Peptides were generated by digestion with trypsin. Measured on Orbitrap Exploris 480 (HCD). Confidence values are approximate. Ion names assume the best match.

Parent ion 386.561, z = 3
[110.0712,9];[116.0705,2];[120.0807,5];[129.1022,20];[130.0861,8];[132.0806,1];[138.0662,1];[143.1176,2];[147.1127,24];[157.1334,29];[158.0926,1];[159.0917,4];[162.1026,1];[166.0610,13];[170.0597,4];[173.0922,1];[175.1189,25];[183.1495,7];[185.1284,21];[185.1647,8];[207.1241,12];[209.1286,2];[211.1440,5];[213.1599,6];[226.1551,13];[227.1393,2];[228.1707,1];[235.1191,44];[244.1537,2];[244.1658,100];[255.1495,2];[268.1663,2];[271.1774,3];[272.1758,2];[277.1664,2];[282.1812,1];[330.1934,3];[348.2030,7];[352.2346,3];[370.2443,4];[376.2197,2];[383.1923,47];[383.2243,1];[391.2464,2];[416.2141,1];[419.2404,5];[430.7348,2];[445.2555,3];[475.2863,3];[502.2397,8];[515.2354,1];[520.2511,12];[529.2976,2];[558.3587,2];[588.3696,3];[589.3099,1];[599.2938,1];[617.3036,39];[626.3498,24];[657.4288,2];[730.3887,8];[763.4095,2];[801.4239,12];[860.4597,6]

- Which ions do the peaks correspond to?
  244.17: y2, 383.19: int. PLGD, 617.30: int. PHPLGD, 157.13: a2, 147.11: y1, 626.35: y6, 185.13: b2, 129.10: y1-H2O, 226.16: y2-H2O, 110.07: H immonium, 130.09: y1-NH3, 348.20: int. IPH, 860.46: y8, 419.24: int. AIPH, 445.26: int. IPHP, 430.73: y8++, 227.14: y2-NH3, 763.41: y7, 268.17: int. PLG, 529.30: y5, 282.18: int. AIP, 416.21: y4

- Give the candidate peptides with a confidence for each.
  IAIPHPLGDPK, probability 99%